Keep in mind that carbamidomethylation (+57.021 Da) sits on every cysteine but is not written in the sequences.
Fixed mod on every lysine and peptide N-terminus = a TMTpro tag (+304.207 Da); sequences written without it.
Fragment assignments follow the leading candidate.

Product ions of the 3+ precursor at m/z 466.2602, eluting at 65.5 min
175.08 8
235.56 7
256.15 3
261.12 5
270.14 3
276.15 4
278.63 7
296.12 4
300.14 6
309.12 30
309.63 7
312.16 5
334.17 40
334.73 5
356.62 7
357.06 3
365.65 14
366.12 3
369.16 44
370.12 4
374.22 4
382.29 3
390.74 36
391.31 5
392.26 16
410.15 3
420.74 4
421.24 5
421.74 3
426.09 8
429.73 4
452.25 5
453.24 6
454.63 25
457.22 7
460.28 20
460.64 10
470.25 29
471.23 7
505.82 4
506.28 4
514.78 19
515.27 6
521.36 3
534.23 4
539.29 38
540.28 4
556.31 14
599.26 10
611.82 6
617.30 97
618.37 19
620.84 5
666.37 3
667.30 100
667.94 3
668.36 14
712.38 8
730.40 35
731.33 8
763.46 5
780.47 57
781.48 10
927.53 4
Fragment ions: 175.08 y1, 312.16 y2, 369.16 y3, 470.25 y4, 617.30 y5, 309.12 y5^2+, 730.40 y6, 365.65 y6^2+, 429.73 y7^2+, 392.26 b1, 539.29 b2, 667.30 b3, 334.17 b3^2+, 780.47 b4, 390.74 b4^2+, 927.53 b5, 514.78 b6^2+, 611.82 b8^2+, 452.25 y4-18, 453.24 y4-17, 599.26 y5-18, 712.38 y6-18, 521.36 b2-18, 763.46 b4-17, 460.28 parent-18^3+, 370.12 y3 iso1, 471.23 y4 iso1, 540.28 b2 iso1, 618.37 y5 iso1, 731.33 y6 iso1, 781.48 b4 iso1
First choice: SFQLFTGHR (99%)
Intensity explained: 78%; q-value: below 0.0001; Source protein: N-acetyltransferase domain-containing protein (KY5_1350c, A0A291Q4D2); Location: 116-124; Observed mass: 1395.759 Da; Residues whose order the peaks leave open: none

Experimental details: Species of origin: Streptomyces formicae. The proteins were cleaved with trypsin. Instrument and fragmentation method: Orbitrap Eclipse, CID. MS2 resolution: low (0.5 m/z tolerance).